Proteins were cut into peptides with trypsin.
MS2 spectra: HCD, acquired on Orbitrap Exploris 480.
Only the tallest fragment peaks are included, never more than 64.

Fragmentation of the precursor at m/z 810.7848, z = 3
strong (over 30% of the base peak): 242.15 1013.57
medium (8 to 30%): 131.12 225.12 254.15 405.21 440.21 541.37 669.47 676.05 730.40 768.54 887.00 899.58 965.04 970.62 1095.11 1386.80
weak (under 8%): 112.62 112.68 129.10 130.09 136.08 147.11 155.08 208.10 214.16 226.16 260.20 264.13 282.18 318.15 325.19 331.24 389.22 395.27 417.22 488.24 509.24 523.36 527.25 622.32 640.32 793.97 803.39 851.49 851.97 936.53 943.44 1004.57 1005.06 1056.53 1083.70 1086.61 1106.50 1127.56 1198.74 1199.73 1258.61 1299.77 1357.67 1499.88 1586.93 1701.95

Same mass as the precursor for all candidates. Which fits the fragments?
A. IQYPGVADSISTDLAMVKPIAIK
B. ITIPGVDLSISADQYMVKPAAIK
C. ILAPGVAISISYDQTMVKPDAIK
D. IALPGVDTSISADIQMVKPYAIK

The answer is A. b and y ions with a match: 24 for A, 3 for B, 4 for C and 4 for D.

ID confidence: 0.99
Identified fragments: y1-H2O 129.10; y1-NH3 130.09; Imm-Y 136.08; y1 147.11; int(PG) 155.08; a2 214.16; b2-NH3 225.12; int(KP) 226.16; b2 242.15; int(PGV) 254.15; y2 260.20; int(PIA) 282.18; int(YPG) 318.15; int(PGVA) 325.19; y3 331.24; int(PIAI) 395.27; b3 405.21; int(PGVAD) 440.21; int(PGVADS) 527.25; y5 541.37; y6 669.47; y20^3 676.05; y21^3 730.40; y7 768.54; y15^2 793.97; y16^2 851.49; y17^2 887.00; y8 899.58; y18^2 936.53; y19^2 965.04; y9 970.62; y20-H2O^2 1004.57; y20-NH3^2 1005.06; y20^2 1013.57; y10 1083.70; y21^2 1095.11; y11 1198.74; y12 1299.77; y13 1386.80; y14 1499.88; y15 1586.93; y16 1701.95